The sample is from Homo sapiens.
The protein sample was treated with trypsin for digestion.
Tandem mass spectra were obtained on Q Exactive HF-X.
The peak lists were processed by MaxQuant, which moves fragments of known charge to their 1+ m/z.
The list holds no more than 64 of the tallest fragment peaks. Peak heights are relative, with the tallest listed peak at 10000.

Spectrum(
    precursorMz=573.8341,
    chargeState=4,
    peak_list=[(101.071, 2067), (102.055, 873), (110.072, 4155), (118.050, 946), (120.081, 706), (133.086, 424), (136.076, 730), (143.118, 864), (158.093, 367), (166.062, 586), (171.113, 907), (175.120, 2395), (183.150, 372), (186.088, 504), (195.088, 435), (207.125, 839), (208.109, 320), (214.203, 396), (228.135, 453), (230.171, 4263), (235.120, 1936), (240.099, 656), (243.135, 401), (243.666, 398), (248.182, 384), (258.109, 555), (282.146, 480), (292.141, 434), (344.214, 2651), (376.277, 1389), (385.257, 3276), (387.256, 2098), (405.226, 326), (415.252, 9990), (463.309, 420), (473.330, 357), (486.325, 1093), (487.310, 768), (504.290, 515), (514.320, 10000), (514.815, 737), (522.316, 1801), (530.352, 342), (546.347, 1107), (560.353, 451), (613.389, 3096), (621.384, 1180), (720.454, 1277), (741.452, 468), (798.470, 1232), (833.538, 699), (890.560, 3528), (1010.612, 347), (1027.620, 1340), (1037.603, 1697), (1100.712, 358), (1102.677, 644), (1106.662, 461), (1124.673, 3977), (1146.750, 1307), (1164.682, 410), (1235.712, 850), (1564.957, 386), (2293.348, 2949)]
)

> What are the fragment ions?
175.120 = y1 +R, 385.257 = y3 +PL, 522.316 = y4 +H, 621.384 = y5 +V, 720.454 = y6 +V, 833.538 = y7 +L, 890.560 = y8 +G, 1027.620 = y9 +H, 1124.673 = y10 +P, 344.214 = b1 +[TMT6plex]-N, 415.252 = b2 +A, 514.320 = b3 +V, 613.389 = b4 +V, 741.452 = b5 +Q, 798.470 = b6 +G, 158.093 = y1-NH3, 1235.712 = y11-NH3, 387.256 = a2, 486.325 = a3, 143.118 = internal AV-CO, 171.113 = internal AV, 186.088 = internal QG, 195.088 = internal HG, 207.125 = internal PH-CO, 228.135 = internal VQ, 235.120 = internal PH, 240.099 = internal EQ-H2O, 243.135 = internal LE, 258.109 = internal EQ, 292.141 = internal PHG, 405.226 = internal PHGL, 101.071 = immonium Q, 102.055 = immonium E, 110.072 = immonium H, 230.171 = tag ion

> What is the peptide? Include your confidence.
[TMT6plex]-NAVVQGLEQPHGLVVHPLR
Confidence: 99%